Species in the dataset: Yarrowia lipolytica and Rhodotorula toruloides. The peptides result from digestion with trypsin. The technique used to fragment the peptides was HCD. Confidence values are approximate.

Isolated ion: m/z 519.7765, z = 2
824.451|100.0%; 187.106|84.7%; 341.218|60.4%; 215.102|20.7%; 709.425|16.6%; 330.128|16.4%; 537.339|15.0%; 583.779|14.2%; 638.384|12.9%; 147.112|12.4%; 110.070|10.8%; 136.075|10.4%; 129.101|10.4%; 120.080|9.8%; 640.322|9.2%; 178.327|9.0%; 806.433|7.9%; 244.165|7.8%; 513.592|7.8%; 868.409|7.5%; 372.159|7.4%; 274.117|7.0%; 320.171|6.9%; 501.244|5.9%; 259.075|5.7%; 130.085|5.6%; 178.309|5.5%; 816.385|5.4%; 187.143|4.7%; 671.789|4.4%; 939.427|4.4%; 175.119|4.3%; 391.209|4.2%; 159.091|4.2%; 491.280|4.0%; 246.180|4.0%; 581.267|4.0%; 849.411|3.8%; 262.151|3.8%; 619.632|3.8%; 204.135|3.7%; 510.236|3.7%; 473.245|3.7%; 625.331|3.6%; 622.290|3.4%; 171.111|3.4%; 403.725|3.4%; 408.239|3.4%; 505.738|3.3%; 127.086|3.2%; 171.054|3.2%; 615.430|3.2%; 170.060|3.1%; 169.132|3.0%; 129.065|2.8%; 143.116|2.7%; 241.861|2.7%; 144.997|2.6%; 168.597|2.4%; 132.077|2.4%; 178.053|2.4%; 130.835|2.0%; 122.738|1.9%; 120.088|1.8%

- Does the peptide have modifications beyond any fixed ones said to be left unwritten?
  Nope.

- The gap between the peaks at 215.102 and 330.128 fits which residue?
  Gap: 115.026 | Match: aspartate (D) | Residue mass: 115.027

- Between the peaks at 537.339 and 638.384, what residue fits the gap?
  The two peaks differ by 101.045; this matches threonine (T), residue mass 101.048.

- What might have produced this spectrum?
  DVDATPVPPK
Assignment confidence: 99%

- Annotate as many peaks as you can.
  y8 = 824.451; a2 = 187.106; y3 = 341.218; b2 = 215.102; y7 = 709.425; b3 = 330.128; y5 = 537.339; y6 = 638.384; y1 = 147.112; y1-H2O = 129.101; y8-H2O = 806.433; y2 = 244.165; y1-NH3 = 130.085; y8-H2O²⁺ = 403.725

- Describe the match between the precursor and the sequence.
  Computed m/z 519.7769, giving -0.8 ppm error.

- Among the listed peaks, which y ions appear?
  y1, y2, y3, y5, y6, y7 and y8.